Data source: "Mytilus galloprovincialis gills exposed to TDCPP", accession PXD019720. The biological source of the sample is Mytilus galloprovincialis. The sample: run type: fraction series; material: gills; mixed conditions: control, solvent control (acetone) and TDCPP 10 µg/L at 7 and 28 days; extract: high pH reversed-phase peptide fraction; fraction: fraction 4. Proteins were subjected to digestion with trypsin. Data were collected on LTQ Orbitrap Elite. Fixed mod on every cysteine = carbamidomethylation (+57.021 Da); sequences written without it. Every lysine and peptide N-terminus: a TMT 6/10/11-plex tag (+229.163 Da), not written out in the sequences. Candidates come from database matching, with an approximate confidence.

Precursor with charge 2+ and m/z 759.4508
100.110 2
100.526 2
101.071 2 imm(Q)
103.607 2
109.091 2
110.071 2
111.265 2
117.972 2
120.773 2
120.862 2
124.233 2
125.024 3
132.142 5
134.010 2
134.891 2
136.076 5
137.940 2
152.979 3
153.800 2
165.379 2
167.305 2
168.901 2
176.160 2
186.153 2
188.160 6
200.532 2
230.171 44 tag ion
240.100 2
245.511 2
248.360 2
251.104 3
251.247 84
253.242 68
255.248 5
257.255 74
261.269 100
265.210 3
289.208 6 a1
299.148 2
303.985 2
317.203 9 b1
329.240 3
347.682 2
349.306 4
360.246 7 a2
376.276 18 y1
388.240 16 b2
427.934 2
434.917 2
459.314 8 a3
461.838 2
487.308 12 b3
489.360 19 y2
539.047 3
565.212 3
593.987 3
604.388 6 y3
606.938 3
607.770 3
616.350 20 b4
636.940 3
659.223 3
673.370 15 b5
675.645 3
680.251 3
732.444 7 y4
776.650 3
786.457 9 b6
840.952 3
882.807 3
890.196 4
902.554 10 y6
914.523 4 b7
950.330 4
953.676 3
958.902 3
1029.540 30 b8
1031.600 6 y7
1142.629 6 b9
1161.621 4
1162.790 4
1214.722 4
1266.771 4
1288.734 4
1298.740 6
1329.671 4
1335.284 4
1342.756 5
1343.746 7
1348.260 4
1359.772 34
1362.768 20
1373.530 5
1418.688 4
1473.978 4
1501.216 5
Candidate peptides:
- SAVEGLQDLK: very high, 99%
Modified residues: only the fixed ones
Molecular formula: C61[13C]8H118N14[15N]2O21
Calculated mass: 1516.8867 Da
Intensity explained: 30%
Protein match: histidine--tRNA ligase (MGAL_10B004419, A0A8B6BNN2)
Taxon: Mytilus galloprovincialis
Stretches of unproven order: none